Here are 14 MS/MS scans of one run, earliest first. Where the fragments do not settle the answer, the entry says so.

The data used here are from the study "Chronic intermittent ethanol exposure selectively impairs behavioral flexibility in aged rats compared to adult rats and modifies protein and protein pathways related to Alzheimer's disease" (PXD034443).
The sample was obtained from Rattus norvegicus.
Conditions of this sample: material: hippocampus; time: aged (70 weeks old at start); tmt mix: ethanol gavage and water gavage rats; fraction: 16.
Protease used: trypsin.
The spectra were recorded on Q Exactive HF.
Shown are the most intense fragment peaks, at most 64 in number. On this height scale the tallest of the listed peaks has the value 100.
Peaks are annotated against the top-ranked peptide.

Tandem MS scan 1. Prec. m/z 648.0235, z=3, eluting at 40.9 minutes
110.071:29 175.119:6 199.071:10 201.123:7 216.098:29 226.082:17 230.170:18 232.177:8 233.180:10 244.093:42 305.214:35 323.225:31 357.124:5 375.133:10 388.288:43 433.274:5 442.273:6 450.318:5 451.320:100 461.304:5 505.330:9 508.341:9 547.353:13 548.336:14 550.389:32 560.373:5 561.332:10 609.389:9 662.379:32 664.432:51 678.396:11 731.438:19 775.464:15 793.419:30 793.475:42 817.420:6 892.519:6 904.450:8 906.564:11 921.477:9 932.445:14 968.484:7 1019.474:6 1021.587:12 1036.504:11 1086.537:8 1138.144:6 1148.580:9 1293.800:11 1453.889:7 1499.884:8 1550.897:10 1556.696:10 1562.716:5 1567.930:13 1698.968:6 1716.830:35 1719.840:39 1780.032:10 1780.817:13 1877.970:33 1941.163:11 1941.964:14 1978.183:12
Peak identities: [(451.320, "y1"), (550.389, "y2"), (664.432, "y3"), (793.475, "y4"), (906.564, "y5"), (1021.587, "y6"), (1453.889, "y7"), (1567.930, "y8"), (1698.968, "y9"), (244.093, "b2"), (375.133, "b3"), (921.477, "b5"), (1036.504, "b6"), (775.464, "y4-H2O"), (1550.897, "y8-NH3"), (226.082, "b2-H2O"), (357.124, "b3-H2O"), (904.450, "b5-NH3"), (1019.474, "b6-NH3"), (216.098, "a2"), (547.353, "int. NK[+304.2071]"), (548.336, "int. K[+304.2071]D"), (662.379, "int. NK[+304.2071]D"), (678.396, "int. MNK[+304.2071]"), (793.419, "int. MNK[+304.2071]D"), (305.214, "tag ion")]
Putative IDs:
* NEMNK[+304.2071]DLENVK[+304.2071], 99%

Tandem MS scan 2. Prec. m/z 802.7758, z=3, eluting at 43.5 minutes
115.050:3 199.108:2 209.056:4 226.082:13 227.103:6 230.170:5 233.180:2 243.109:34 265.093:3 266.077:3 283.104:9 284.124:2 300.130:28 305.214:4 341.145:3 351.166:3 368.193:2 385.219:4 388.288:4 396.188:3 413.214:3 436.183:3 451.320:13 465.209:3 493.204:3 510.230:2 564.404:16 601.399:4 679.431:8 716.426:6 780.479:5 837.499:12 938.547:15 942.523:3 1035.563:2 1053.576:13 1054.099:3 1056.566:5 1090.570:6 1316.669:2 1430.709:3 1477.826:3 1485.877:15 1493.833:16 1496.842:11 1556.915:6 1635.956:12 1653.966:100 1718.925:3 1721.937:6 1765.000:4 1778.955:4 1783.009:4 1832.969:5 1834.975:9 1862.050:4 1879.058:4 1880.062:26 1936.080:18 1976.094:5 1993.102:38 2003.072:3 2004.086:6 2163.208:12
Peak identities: [(451.320, "y1"), (564.404, "y2"), (679.431, "y3"), (780.479, "y4"), (837.499, "y5"), (938.547, "y6"), (1053.576, "y7"), (1485.877, "y8"), (1556.915, "y9"), (1653.966, "y10"), (1783.009, "y11"), (1880.062, "y12"), (1054.099, "y15++"), (243.109, "b2"), (300.130, "b3"), (413.214, "b4"), (1035.563, "y7-H2O"), (1635.956, "y10-H2O"), (1765.000, "y11-H2O"), (1862.050, "y12-H2O"), (1976.094, "y14-H2O"), (226.082, "b2-NH3"), (283.104, "b3-NH3"), (396.188, "b4-NH3"), (510.230, "b6-NH3"), (385.219, "a4"), (115.050, "int. GG"), (199.108, "int. PE-CO"), (227.103, "int. PE"), (284.124, "int. GPE"), (341.145, "int. GGPE"), (601.399, "int. PAK[+304.2071]"), (716.426, "int. PAK[+304.2071]D"), (942.523, "int. PEPAK[+304.2071]D"), (305.214, "tag ion")]
Putative IDs:
* NQGLGGPEPAK[+304.2071]DTGTDLK[+304.2071], 99%

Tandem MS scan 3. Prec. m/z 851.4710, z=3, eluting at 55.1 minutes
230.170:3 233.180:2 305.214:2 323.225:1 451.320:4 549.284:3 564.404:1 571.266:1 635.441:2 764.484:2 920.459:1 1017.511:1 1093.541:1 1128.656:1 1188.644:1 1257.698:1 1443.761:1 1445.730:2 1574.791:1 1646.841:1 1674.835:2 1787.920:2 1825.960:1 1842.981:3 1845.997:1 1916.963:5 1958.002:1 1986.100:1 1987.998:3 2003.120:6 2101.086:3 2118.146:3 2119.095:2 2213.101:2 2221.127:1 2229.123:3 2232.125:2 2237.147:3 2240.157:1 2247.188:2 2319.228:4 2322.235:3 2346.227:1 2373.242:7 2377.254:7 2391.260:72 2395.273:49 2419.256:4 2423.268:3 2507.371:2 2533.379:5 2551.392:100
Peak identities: [(451.320, "y1"), (564.404, "y2"), (635.441, "y3"), (764.484, "y4"), (1257.698, "y8"), (1443.761, "y10"), (549.284, "b2"), (1574.791, "b8"), (1986.100, "y12-H2O"), (305.214, "tag ion")]
Putative IDs:
* [+304.2071]-EDQK[+304.2071]GEEQTIEALK[+304.2071] and a sodium ion in place of a proton (+21.982 Da), position not fixed by the fragments, 40%

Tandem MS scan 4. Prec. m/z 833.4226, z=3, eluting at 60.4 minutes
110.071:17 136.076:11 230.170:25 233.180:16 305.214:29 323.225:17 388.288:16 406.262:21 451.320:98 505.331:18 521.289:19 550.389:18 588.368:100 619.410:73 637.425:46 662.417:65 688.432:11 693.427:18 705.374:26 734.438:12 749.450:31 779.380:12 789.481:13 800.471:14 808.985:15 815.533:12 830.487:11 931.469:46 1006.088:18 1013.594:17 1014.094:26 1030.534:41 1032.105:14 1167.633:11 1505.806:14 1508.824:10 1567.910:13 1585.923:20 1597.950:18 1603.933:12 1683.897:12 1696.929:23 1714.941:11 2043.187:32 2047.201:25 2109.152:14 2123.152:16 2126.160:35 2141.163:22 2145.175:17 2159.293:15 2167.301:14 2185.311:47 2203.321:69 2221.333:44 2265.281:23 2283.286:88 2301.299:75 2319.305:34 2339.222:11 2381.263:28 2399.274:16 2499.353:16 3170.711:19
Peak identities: [(451.320, "y1"), (662.417, "y3"), (749.450, "y4"), (1167.633, "y8"), (521.289, "b2"), (705.374, "b4"), (931.469, "b6"), (1030.534, "b7"), (305.214, "tag ion")]
Putative IDs:
* [+304.2071]-SEPSPEVPDSPSSFSPNK[+304.2071] with an M+2 precursor, 90%

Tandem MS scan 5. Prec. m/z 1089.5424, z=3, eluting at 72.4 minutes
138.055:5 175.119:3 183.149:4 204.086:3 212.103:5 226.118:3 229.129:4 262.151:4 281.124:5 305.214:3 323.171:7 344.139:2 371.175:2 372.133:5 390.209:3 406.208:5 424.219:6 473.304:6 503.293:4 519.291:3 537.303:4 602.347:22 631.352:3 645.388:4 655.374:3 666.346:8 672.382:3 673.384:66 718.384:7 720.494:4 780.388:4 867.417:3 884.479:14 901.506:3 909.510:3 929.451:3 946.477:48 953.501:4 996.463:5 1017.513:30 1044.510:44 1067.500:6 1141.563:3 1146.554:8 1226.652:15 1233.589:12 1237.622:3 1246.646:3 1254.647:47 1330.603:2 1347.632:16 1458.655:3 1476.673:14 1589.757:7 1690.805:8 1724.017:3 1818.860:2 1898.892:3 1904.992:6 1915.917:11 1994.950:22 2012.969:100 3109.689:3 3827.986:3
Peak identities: [(175.119, "y1"), (262.151, "y2"), (390.209, "y3"), (503.293, "y4"), (631.352, "y5"), (718.384, "y6"), (946.477, "y8"), (1017.513, "y9"), (1146.554, "y10"), (1233.589, "y11"), (1347.632, "y12"), (1476.673, "y13"), (1589.757, "y14"), (1690.805, "y15"), (1818.860, "y16"), (1915.917, "y17"), (2012.969, "y18"), (473.304, "b2"), (602.347, "b3"), (673.384, "b4"), (884.479, "b6"), (1044.510, "b7"), (1141.563, "b8"), (1254.647, "b9"), (929.451, "y8-NH3"), (1330.603, "y12-NH3"), (1458.655, "y13-H2O"), (1898.892, "y17-NH3"), (1994.950, "y18-H2O"), (655.374, "b4-H2O"), (1237.622, "b9-NH3"), (645.388, "a4"), (1226.652, "a9"), (212.103, "int. PN"), (226.118, "int. PQ"), (323.171, "int. PPQ"), (371.175, "int. C[+57.0215]PL"), (372.133, "int. PNC[+57.0215]"), (424.219, "int. PPQT"), (537.303, "int. PPQTL"), (666.346, "int. PPQTLE"), (305.214, "tag ion")]
Putative IDs:
* [+304.2071]-PAEAPNC[+57.0215]PLPPQTLENSEAPMSQLQSR, 99%

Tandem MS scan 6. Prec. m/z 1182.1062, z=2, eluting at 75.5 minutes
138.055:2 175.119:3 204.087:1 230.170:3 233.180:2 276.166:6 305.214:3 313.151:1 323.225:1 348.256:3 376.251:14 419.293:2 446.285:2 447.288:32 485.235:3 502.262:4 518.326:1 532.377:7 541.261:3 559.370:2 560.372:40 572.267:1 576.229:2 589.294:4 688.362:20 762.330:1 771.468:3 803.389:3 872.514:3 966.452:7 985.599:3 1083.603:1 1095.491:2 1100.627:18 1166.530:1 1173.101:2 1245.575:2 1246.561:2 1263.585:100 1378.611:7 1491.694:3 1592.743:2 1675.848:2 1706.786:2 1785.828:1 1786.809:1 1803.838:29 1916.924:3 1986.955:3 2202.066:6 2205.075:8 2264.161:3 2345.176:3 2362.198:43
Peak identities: [(175.119, "y1"), (276.166, "y2"), (502.262, "y4"), (589.294, "y5"), (688.362, "y6"), (803.389, "y7"), (966.452, "y8"), (1095.491, "y9"), (1166.530, "y10"), (1263.585, "y11"), (1378.611, "y12"), (1491.694, "y13"), (1592.743, "y14"), (1706.786, "y15"), (1803.838, "y16"), (1916.924, "y17"), (376.251, "b1"), (447.288, "b2"), (560.372, "b3"), (771.468, "b5"), (872.514, "b6"), (985.599, "b7"), (1100.627, "b8"), (1675.848, "b13"), (485.235, "y4-NH3"), (572.267, "y5-NH3"), (1245.575, "y11-H2O"), (1246.561, "y11-NH3"), (1785.828, "y16-H2O"), (1786.809, "y16-NH3"), (1083.603, "b8-NH3"), (348.256, "a1"), (419.293, "a2"), (532.377, "a3"), (1173.101, "precursor-H2O++"), (313.151, "int. PNT"), (541.261, "int. PNTLD"), (576.229, "int. PAEYD"), (305.214, "tag ion")]
Putative IDs:
* [+304.2071]-AALPNTLDPAEYDVSPETR, 99%

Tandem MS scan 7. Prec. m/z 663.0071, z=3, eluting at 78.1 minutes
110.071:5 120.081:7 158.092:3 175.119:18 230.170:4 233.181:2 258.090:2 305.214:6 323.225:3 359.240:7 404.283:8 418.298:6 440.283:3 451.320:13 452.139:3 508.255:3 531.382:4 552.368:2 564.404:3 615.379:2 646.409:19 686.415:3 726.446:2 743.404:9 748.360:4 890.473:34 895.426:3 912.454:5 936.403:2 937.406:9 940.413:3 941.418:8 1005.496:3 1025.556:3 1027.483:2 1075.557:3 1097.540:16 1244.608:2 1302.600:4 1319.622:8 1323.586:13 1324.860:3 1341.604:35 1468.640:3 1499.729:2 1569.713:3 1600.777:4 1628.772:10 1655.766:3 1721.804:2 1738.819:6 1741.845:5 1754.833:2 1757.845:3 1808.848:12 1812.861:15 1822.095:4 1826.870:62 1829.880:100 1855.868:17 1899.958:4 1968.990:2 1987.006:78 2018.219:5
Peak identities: [(175.119, "y1"), (359.240, "y3"), (743.404, "y7"), (890.473, "y8"), (1005.496, "y9"), (1341.604, "y12"), (1569.713, "y14"), (418.298, "b1"), (531.382, "b2"), (646.409, "b3"), (1097.540, "b7"), (1244.608, "b8"), (1499.729, "b11"), (1628.772, "b12"), (1741.845, "b13"), (158.092, "y1-NH3"), (1323.586, "y12-H2O"), (1600.777, "a12"), (1987.006, "precursor"), (452.139, "int. DQGE[+21.9819]"), (120.081, "immonium F"), (305.214, "tag ion")]
Putative IDs:
* [+304.2071]-ILDQGEDFPASELAR with a sodium ion in place of a proton (+21.982 Da) (unlocalised), 90%

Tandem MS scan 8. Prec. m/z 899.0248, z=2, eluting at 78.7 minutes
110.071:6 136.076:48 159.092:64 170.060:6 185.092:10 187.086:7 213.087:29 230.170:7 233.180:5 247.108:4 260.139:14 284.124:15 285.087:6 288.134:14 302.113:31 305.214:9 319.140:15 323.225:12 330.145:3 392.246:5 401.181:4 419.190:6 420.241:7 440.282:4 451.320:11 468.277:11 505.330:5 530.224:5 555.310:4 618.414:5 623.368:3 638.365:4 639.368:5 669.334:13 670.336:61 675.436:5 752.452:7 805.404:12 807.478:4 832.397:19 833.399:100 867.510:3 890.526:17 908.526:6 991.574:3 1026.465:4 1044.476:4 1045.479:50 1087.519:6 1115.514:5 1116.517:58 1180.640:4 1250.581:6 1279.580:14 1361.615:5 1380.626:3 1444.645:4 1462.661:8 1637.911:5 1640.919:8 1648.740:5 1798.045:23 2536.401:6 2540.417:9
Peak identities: [(451.320, "y1"), (623.368, "y3"), (890.526, "y6"), (991.574, "y7"), (392.246, "b1"), (505.330, "b2"), (618.414, "b3"), (675.436, "b4"), (305.214, "tag ion")]
Putative IDs:
* [+304.2071]-SILGMTPGLGDK[+304.2071], 90%

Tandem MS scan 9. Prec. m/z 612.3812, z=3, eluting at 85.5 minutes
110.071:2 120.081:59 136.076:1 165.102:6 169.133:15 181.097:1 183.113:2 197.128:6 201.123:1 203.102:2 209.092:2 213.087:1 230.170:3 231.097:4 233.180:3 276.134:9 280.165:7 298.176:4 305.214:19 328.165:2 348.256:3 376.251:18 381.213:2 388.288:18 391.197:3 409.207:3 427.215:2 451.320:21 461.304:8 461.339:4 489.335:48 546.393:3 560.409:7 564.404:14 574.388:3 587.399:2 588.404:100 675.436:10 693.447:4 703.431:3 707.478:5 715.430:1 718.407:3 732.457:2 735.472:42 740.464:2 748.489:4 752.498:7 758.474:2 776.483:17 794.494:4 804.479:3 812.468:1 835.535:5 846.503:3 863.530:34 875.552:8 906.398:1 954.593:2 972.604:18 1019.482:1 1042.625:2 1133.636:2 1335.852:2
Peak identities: none made
Putative IDs: unknown

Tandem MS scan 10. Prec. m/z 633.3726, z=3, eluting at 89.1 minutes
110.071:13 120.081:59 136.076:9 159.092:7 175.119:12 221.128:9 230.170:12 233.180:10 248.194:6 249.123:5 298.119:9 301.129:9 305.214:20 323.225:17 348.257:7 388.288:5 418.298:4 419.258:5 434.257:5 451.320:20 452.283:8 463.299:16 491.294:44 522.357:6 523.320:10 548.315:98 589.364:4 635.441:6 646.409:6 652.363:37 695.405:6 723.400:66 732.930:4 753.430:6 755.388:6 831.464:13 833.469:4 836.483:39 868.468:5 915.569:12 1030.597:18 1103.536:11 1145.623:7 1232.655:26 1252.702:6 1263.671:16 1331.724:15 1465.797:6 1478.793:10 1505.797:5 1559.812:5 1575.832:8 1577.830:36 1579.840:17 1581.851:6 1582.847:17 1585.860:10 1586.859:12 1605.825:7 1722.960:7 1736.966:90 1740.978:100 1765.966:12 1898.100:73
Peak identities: [(451.320, "y1"), (522.357, "y2"), (635.441, "y3"), (1252.702, "y8"), (732.930, "y10++"), (434.257, "b1"), (646.409, "b3"), (1263.671, "b8"), (1898.100, "precursor"), (110.071, "immonium H"), (305.214, "tag ion")]
Putative IDs:
* [+304.2071]-EVLHMLVDLAK[+304.2071] with a sodium ion in place of a proton (+21.982 Da) (unlocalised), 30%

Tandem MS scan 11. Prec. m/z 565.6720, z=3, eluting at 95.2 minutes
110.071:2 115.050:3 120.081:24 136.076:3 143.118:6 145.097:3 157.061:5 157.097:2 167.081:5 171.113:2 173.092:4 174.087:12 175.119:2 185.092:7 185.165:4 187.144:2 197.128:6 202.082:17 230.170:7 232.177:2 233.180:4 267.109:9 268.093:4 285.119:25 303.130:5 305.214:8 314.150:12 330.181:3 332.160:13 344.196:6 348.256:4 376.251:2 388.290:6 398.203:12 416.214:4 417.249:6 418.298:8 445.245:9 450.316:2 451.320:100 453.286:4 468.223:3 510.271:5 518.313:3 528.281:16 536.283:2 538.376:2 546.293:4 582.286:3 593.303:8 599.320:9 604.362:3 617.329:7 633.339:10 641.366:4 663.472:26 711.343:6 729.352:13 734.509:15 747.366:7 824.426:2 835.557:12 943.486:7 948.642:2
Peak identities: [(451.320, "y1"), (663.472, "y3"), (734.509, "y4"), (835.557, "y5"), (948.642, "y6"), (202.082, "b2"), (303.130, "b3"), (416.214, "b4"), (747.366, "b7"), (285.119, "b3-H2O"), (398.203, "b4-H2O"), (582.286, "b6-H2O"), (729.352, "b7-H2O"), (943.486, "b9-H2O"), (174.087, "a2"), (143.118, "int. AV-CO"), (145.097, "int. TA-CO"), (157.097, "int. PS-CO"), (167.081, "int. PS-H2O"), (171.113, "int. AV"), (173.092, "int. TA"), (185.092, "int. PS"), (314.150, "int. PSF-H2O"), (332.160, "int. PSF"), (445.245, "int. LPSF"), (546.293, "int. PSFLT"), (617.329, "int. PSFLTA"), (120.081, "immonium F"), (305.214, "tag ion")]
Putative IDs:
* NSTLPSFLTAVLK[+304.2071], 99%

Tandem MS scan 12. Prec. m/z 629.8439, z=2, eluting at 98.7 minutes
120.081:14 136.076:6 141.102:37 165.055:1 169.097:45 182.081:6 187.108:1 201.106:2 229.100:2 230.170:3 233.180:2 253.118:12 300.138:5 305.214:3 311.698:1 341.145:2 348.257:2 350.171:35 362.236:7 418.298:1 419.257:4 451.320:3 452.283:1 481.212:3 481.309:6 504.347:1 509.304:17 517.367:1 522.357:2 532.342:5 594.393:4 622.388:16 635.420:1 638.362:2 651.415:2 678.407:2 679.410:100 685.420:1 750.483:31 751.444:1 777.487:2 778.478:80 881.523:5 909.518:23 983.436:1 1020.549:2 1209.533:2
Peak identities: [(182.081, "y1"), (253.118, "y2"), (350.171, "y3"), (481.212, "y4"), (362.236, "b1"), (509.304, "b2"), (622.388, "b3"), (679.410, "b4"), (778.478, "b5"), (909.518, "b6"), (481.309, "a2"), (594.393, "a3"), (651.415, "a4"), (750.483, "a5"), (881.523, "a6"), (141.102, "int. PA-CO"), (169.097, "int. PA"), (201.106, "int. MP-CO"), (229.100, "int. MP"), (300.138, "int. MPA"), (120.081, "immonium F"), (136.076, "immonium Y"), (305.214, "tag ion")]
Putative IDs:
* [+304.2071]-GFLGVMPAY, 99%

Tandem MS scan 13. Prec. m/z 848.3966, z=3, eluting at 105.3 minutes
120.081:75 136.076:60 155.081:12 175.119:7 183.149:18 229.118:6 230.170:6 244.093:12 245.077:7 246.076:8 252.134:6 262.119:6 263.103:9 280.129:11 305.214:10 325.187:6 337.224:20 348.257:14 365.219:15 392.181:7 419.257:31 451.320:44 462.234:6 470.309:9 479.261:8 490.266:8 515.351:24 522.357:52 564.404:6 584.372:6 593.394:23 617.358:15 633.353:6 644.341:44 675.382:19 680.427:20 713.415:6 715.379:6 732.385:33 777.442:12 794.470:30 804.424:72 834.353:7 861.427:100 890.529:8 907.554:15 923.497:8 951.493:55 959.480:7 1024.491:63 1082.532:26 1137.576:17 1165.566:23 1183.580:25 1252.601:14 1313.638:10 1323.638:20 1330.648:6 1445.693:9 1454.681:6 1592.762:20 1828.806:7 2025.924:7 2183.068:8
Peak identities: [(280.129, "y2"), (490.266, "y4"), (644.341, "y6"), (715.379, "y7"), (419.257, "b1"), (617.358, "b3"), (732.385, "b4"), (861.427, "b5"), (1024.491, "b6"), (1137.576, "b7"), (1252.601, "b8"), (1323.638, "b9"), (1454.681, "b10"), (1828.806, "b13"), (262.119, "y2-H2O"), (263.103, "y2-NH3"), (155.081, "int. PG"), (229.118, "int. LD"), (244.093, "int. NE"), (245.077, "int. DE"), (252.134, "int. PGP"), (325.187, "int. PIN"), (365.219, "int. PGPI"), (392.181, "int. YLD"), (479.261, "int. PGPIN"), (120.081, "immonium F"), (136.076, "immonium Y"), (305.214, "tag ion")]
Putative IDs:
* [+304.2071]-NPTDEYLDAMMNEAPGPINF, 99%

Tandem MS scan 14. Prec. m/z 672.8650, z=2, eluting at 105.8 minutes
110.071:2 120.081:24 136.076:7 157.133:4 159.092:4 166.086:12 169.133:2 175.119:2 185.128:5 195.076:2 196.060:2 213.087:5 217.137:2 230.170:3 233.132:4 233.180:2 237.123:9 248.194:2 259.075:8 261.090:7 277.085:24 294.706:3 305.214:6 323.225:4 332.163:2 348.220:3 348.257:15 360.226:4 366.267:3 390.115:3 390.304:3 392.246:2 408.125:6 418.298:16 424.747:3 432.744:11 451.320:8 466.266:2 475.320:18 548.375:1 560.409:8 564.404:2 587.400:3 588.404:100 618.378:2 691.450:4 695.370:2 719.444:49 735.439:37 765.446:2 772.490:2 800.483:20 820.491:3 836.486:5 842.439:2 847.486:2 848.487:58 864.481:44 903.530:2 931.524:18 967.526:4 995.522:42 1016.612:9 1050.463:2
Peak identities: [(166.086, "y1"), (237.123, "y2"), (418.298, "b1"), (475.320, "b2"), (588.404, "b3"), (719.444, "b4"), (848.487, "b5"), (995.522, "b6"), (931.524, "b6-CH4SO"), (390.304, "a1"), (560.409, "a3"), (691.450, "a4"), (820.491, "a5"), (967.526, "a6"), (157.133, "int. IA-CO"), (185.128, "int. IA"), (259.075, "int. EM[+15.9949]-H2O"), (261.090, "int. ME"), (277.085, "int. EM[+15.9949]"), (332.163, "int. M[+15.9949]IA"), (390.115, "int. MEM[+15.9949]-H2O"), (408.125, "int. MEM[+15.9949]"), (120.081, "immonium F"), (305.214, "tag ion")]
Putative IDs:
* [+304.2071]-LGLMEM[+15.9949]IAF, 95%
* [+304.2071]-LGLM[+15.9949]EMIAF, 5%